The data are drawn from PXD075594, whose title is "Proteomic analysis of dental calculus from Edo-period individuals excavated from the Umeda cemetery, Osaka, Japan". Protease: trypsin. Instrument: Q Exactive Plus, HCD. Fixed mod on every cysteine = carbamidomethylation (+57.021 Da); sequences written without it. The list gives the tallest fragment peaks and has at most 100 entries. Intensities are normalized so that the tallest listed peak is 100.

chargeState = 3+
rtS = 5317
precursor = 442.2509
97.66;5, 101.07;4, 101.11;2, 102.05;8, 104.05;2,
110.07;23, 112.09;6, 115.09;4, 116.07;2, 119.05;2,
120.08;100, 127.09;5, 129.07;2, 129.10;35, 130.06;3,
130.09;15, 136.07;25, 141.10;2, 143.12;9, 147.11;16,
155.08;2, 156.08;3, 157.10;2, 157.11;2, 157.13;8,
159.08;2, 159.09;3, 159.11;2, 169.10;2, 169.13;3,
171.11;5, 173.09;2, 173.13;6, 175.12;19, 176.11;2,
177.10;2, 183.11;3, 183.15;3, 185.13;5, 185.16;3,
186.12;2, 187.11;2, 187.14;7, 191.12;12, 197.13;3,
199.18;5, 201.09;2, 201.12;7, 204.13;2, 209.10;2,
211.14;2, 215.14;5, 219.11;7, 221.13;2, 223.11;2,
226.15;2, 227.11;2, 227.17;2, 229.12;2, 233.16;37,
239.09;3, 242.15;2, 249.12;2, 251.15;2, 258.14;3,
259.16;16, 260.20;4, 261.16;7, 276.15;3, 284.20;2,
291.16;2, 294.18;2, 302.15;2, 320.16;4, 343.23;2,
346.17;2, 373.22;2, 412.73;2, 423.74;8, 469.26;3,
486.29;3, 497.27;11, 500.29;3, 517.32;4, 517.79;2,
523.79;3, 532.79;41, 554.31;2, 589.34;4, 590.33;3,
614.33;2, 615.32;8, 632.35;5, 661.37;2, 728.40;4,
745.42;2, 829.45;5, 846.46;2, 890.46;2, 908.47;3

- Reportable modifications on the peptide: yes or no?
  The answer is no.

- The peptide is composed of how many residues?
  The peptide has 11 residues.

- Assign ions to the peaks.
  m/z 175.12: y_1 +R
m/z 517.32: y_4 +SVR
m/z 259.16: y_4 2+
m/z 632.35: y_5 +D
m/z 745.42: y_6 +I
m/z 373.22: y_6 2+
m/z 423.74: y_7 2+ +T
m/z 497.27: y_8 2+ +F
m/z 532.79: y_9 2+ +A
m/z 589.34: y_10 2+ +I
m/z 261.16: b_2 +FI
m/z 157.11: y_1-H2O
m/z 500.29: y_4-NH3
m/z 614.33: y_5-H2O
m/z 615.32: y_5-NH3
m/z 728.40: y_6-NH3
m/z 829.45: y_7-NH3
m/z 523.79: y_9-H2O 2+
m/z 233.16: a_2
m/z 157.13: internal IA-CO
m/z 159.11: internal SV-CO
m/z 169.10: internal SV-H2O
m/z 185.13: internal IA
m/z 187.11: internal SV
m/z 187.14: internal TI-CO
m/z 191.12: internal AF-CO
m/z 197.13: internal TI-H2O
m/z 201.12: internal ID-CO
m/z 215.14: internal TI
m/z 219.11: internal AF
m/z 221.13: internal FT-CO
m/z 229.12: internal ID
m/z 249.12: internal FT
m/z 302.15: internal AFT-H2O
m/z 320.16: internal AFT
m/z 112.09: imm. R-NH3
m/z 120.08: imm. F

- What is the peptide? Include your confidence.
  FIAFTIDSVRR (0.99)